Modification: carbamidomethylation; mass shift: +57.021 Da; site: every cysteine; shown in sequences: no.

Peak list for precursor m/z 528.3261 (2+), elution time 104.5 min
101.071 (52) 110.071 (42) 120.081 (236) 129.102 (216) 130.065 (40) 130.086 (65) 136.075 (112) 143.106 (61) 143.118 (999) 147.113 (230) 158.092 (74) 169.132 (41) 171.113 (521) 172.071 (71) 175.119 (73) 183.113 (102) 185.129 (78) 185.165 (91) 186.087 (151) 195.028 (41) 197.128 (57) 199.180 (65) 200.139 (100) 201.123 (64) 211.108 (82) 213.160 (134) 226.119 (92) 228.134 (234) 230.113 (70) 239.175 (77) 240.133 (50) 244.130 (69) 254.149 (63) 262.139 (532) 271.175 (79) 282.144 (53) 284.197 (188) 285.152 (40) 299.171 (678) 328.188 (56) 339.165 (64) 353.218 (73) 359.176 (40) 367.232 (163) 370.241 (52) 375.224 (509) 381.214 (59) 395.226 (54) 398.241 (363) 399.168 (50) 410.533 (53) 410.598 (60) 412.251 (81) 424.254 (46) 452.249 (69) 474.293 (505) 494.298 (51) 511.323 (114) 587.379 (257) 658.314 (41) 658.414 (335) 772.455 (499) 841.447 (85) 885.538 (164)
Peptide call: GLLNAIVIDK
Reliability: very high, 99%
Mods: none; Elemental formula: C48H86N12O14; Calculated mass: 1054.6386 Da; Cleavages seen: 8 of 9; Source protein: Ornithine aminotransferase (DPMN_067559, A0A9D3YVH1); Location: 370-379; Measured neutral mass: 1054.638 Da
Peak assignments: a2 (143.118); int LNA (299.171); y2 (262.139); b2 (171.113); y3 (375.224); y4 (474.293); y7 (772.455); b4 (398.241); y6 (658.414); y5 (587.379); int LN (228.134); y1 (147.113); y1-H2O (129.102); b3 (284.197); y8 (885.538); int NA (186.087); int IV (213.160); int LN-CO (200.139); int IV-CO (185.165); int AI (185.129); int NA-CO (158.092); b5-NH3 (452.249); y2-H2O (244.130); y1-NH3 (130.086); b4-NH3 (381.214); int VID (328.188)

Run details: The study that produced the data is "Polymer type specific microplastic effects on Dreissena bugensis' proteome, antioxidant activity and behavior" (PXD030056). Origin (species): Dreissena rostriformis bugensis. Conditions of this sample: material: digestive gland. Enzyme used for proteolysis: trypsin. Instrument for these spectra: Q Exactive HF-X.